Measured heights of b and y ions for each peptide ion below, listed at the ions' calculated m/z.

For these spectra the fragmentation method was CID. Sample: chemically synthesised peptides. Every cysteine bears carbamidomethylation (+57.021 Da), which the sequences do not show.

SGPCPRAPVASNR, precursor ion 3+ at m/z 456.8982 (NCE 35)
```text
322.180 = 15% [y6^2+]
363.671 = 5% [b7^2+]
376.194 = 10% [y3]
402.144 = 15% [b4]
412.198 = 5% [b8^2+]
435.749 = 15% [y8^2+]
447.231 = 35% [y4]
484.275 = 90% [y9^2+]
497.250 = 5% [b10^2+]
564.291 = 40% [y10^2+]
612.817 = 100% [y11^2+]
641.328 = 5% [y12^2+]
726.335 = 5% [b7]
```

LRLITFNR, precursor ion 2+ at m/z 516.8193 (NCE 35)
```text
175.119 = 16% [y1]
270.192 = 25% [b2]
289.162 = 4% [y2]
382.227 = 1% [y6^2+]
383.277 = 7% [b3]
429.763 = 1% [b7^2+]
436.230 = 12% [y3]
460.277 = 16% [y7^2+]
496.361 = 29% [b4]
537.278 = 45% [y4]
597.408 = 17% [b5]
650.362 = 42% [y5]
744.477 = 22% [b6]
763.446 = 100% [y6]
858.520 = 42% [b7]
```

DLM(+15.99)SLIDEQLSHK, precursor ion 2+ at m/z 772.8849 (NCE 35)
```text
284.172 = 2% [y2]
371.204 = 6% [y3]
376.154 = 6% [b3]
463.186 = 3% [b4]
484.288 = 4% [y4]
485.254 = 1% [y8^2+]
541.796 = 3% [y9^2+]
576.270 = 9% [b5]
585.312 = 3% [y10^2+]
612.346 = 6% [y5]
658.829 = 18% [y11^2+]
689.354 = 7% [b6]
699.832 = 1% [b12^2+]
715.371 = 18% [y12^2+]
741.389 = 100% [y6]
804.381 = 2% [b7]
856.416 = 31% [y7]
933.423 = 2% [b8]
969.500 = 42% [y8]
1061.482 = 2% [b9]
1082.584 = 8% [y9]
1169.616 = 18% [y10]
1174.566 = 6% [b10]
1261.598 = 2% [b11]
1398.657 = 3% [b12]
```

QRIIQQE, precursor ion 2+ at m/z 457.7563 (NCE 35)
```text
148.060 = 20% [y1]
276.119 = 50% [y2]
285.167 = 15% [b2]
320.200 = 15% [b5^2+]
384.230 = 85% [b6^2+]
398.251 = 10% [b3]
404.178 = 45% [y3]
511.335 = 85% [b4]
517.262 = 10% [y4]
630.346 = 15% [y5]
639.394 = 100% [b5]
767.452 = 40% [b6]
```

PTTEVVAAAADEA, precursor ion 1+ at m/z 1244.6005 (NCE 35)
```text
429.198 = 3% [b4]
528.266 = 7% [b5]
618.273 = 2% [y7]
627.335 = 16% [b6]
698.372 = 15% [b7]
717.341 = 2% [y8]
769.409 = 26% [b8]
840.446 = 34% [b9]
911.483 = 2% [b10]
1026.510 = 2% [b11]
1155.553 = 100% [b12]
```

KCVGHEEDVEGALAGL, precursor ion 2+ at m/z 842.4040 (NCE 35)
```text
373.245 = 2% [y4]
501.303 = 2% [y6]
582.282 = 2% [b5]
592.256 = 2% [b10^2+]
620.767 = 2% [b11^2+]
630.346 = 2% [y7]
648.807 = 1% [y13^2+]
656.285 = 27% [b12^2+]
711.324 = 4% [b6]
712.827 = 58% [b13^2+]
729.414 = 2% [y8]
748.346 = 100% [b14^2+]
776.857 = 39% [b15^2+]
778.357 = 1% [y15^2+]
955.394 = 4% [b8]
1054.462 = 8% [b9]
1183.505 = 9% [b10]
1240.526 = 2% [b11]
1296.607 = 2% [y13]
1311.563 = 9% [b12]
1424.647 = 2% [b13]
```

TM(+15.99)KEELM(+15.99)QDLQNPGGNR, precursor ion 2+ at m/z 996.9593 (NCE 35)
```text
346.183 = 4% [y3]
377.185 = 1% [b3]
403.205 = 7% [y4]
485.739 = 2% [y9^2+]
500.258 = 100% [y5]
506.228 = 9% [b4]
549.768 = 1% [y10^2+]
614.300 = 62% [y6]
626.283 = 1% [b10^2+]
635.271 = 7% [b5]
679.828 = 2% [y12^2+]
742.359 = 27% [y7]
744.349 = 2% [y13^2+]
747.334 = 1% [b12^2+]
748.355 = 9% [b6]
808.870 = 3% [y14^2+]
824.371 = 2% [b14^2+]
855.443 = 66% [y8]
872.918 = 42% [y15^2+]
895.390 = 10% [b7]
946.435 = 8% [y16^2+]
970.470 = 37% [y9]
1023.449 = 8% [b8]
1098.529 = 25% [y10]
1138.475 = 35% [b9]
1245.564 = 27% [y11]
1251.560 = 13% [b10]
1358.648 = 20% [y12]
1379.618 = 32% [b11]
1487.691 = 14% [y13]
1493.661 = 61% [b12]
1590.714 = 2% [b13]
1616.733 = 13% [y14]
1647.735 = 5% [b14]
1744.828 = 2% [y15]
1818.800 = 7% [b16]
```

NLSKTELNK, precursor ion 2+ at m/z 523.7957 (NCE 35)
```text
228.134 = 17% [b2]
261.156 = 11% [y2]
315.166 = 4% [b3]
366.716 = 7% [y6^2+]
374.240 = 13% [y3]
393.721 = 2% [b7^2+]
410.232 = 20% [y7^2+]
443.261 = 4% [b4]
450.743 = 4% [b8^2+]
466.774 = 17% [y8^2+]
503.282 = 52% [y4]
544.309 = 2% [b5]
604.330 = 33% [y5]
673.352 = 15% [b6]
732.425 = 22% [y6]
786.436 = 11% [b7]
819.457 = 100% [y7]
900.479 = 11% [b8]
```

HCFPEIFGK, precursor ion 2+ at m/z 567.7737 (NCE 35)
```text
204.134 = 10% [y2]
298.097 = 50% [b2]
336.134 = 9% [b5^2+]
345.695 = 1% [y6^2+]
351.203 = 21% [y3]
445.165 = 15% [b3]
464.287 = 22% [y4]
499.244 = 9% [y8^2+]
542.218 = 1% [b4]
593.329 = 2% [y5]
671.261 = 15% [b5]
690.382 = 47% [y6]
784.345 = 28% [b6]
837.451 = 100% [y7]
931.413 = 22% [b7]
988.435 = 11% [b8]
997.481 = 67% [y8]
```

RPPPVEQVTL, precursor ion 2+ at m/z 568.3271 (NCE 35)
```text
233.150 = 19% [y2]
254.161 = 23% [b2]
332.218 = 2% [y3]
338.692 = 2% [b6^2+]
402.722 = 16% [b7^2+]
452.256 = 45% [b8^2+]
460.277 = 3% [y4]
502.780 = 100% [b9^2+]
547.335 = 12% [b5]
676.378 = 8% [b6]
804.436 = 13% [b7]
882.493 = 28% [y8]
903.505 = 36% [b8]
1004.552 = 5% [b9]
```

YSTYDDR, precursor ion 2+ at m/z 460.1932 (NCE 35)
```text
175.119 = 18% [y1]
251.103 = 35% [b2]
284.622 = 6% [y4^2+]
290.146 = 44% [y2]
335.146 = 9% [y5^2+]
352.150 = 4% [b3]
405.173 = 25% [y3]
515.214 = 3% [b4]
568.236 = 35% [y4]
630.241 = 32% [b5]
669.284 = 100% [y5]
745.268 = 10% [b6]
756.316 = 16% [y6]
```

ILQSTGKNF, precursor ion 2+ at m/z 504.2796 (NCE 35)
```text
166.086 = 14% [y1]
227.175 = 43% [b2]
280.129 = 14% [y2]
355.234 = 43% [b3]
364.719 = 5% [b7^2+]
391.196 = 48% [y7^2+]
408.224 = 10% [y3]
421.740 = 19% [b8^2+]
442.266 = 14% [b4]
447.738 = 14% [y8^2+]
465.246 = 52% [y4]
543.314 = 14% [b5]
566.293 = 19% [y5]
600.335 = 14% [b6]
653.325 = 71% [y6]
728.430 = 33% [b7]
781.384 = 100% [y7]
842.473 = 38% [b8]
894.468 = 5% [y8]
```